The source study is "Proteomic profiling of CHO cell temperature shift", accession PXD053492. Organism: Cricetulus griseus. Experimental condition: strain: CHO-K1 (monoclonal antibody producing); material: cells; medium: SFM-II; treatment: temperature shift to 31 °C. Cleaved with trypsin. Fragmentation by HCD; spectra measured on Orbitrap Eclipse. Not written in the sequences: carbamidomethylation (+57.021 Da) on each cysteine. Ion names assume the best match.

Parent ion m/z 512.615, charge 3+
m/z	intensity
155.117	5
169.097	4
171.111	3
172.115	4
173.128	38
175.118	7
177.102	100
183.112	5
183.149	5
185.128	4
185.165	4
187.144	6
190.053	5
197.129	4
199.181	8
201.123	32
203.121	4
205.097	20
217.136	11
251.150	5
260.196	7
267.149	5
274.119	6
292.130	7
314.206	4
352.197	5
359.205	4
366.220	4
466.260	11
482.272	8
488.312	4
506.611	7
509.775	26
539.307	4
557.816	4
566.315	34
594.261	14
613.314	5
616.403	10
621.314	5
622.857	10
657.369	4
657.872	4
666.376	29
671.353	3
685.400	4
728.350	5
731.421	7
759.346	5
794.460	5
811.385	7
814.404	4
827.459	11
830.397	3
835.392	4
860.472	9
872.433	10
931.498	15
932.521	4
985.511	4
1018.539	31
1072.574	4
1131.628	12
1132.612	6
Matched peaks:
| m/z | ion |
|---|---|
| 173.128 | int SL-28 |
| 177.102 | a2 |
| 183.112 | int SL-18 |
| 201.123 | int SL |
| 205.097 | b2 |
| 260.196 | y2 |
| 274.119 | b3-18 |
| 292.130 | b3 |
| 314.206 | int SLL |
| 366.220 | y6^2 |
| 466.260 | y8^2 |
| 488.312 | y4 |
| 506.611 | precursor-18^3 |
| 509.775 | y9^2 |
| 566.315 | y10^2 |
| 616.403 | y5 |
| 622.857 | y11^2 |
| 657.369 | y12-18^2 |
| 657.872 | y12-17^2 |
| 666.376 | y12^2 |
| 731.421 | y6 |
| 860.472 | y7 |
| 931.498 | y8 |
| 1018.539 | y9 |
| 1131.628 | y10 |
Peptide matches:
1. GFSLLSAEDKEVLK: 99%
PTMs: none; Molecular formula: C69H114N16O23; Monoisotopic mass: 1534.8243 Da; Matched intensity: 67%; Backbone bonds with an ion: 10 of 13; Observed mass: 1534.823 Da; Residues whose order the peaks leave open: G1-F2, E11-V12, L13-K14